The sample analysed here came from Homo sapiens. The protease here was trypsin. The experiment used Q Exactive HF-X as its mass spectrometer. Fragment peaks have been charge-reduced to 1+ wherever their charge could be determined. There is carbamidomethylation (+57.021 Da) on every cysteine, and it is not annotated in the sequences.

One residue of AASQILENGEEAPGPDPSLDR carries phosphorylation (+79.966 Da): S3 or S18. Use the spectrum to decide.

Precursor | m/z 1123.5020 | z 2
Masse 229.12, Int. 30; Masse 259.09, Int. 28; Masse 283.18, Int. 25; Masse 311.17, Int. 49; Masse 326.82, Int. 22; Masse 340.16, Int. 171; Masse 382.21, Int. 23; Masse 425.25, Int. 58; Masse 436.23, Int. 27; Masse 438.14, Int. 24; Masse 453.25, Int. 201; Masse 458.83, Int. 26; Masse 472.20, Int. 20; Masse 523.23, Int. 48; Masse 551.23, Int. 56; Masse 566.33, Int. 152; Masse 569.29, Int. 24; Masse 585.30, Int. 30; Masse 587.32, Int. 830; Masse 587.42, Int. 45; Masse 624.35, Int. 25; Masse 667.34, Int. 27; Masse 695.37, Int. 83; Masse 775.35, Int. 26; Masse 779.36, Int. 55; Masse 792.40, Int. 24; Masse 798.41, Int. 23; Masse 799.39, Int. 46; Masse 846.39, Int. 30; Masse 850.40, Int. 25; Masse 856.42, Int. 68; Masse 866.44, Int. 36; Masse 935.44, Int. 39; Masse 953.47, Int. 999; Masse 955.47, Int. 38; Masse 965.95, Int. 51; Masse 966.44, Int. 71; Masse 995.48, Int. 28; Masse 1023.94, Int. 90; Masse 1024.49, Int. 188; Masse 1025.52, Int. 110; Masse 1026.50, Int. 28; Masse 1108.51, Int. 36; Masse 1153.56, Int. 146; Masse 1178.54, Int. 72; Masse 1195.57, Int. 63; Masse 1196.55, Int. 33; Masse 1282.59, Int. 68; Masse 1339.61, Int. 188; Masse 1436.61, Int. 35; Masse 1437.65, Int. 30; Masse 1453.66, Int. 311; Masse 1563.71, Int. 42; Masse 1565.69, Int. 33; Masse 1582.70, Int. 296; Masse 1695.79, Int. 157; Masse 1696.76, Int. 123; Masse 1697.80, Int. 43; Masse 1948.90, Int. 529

Putting the modification on S3 matches y5 at 587.32, y9 at 953.47 and y14 at 1453.66; putting it on S18 does not. The modification sits at S3, so the peptide is AAS[Phospho]QILENGEEAPGPDPSLDR.

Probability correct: 99%
Fragment ions: 587.32 = y5 | 799.39 = y7 | 856.42 = y8 | 953.47 = y9 | 1153.56 = y11 | 1282.59 = y12 | 1339.61 = y13 | 1453.66 = y14 | 1582.70 = y15 | 1695.79 = y16 | 438.14 = b4 | 551.23 = b5 | 1565.69 = y15-NH3 | 340.16 = b4-H3PO4 | 453.25 = b5-H3PO4 | 566.33 = b6-H3PO4 | 695.37 = b7-H3PO4 | 866.44 = b9-H3PO4 | 995.48 = b10-H3PO4 | 1195.57 = b12-H3PO4 | 523.23 = a5 | 259.09 = int EE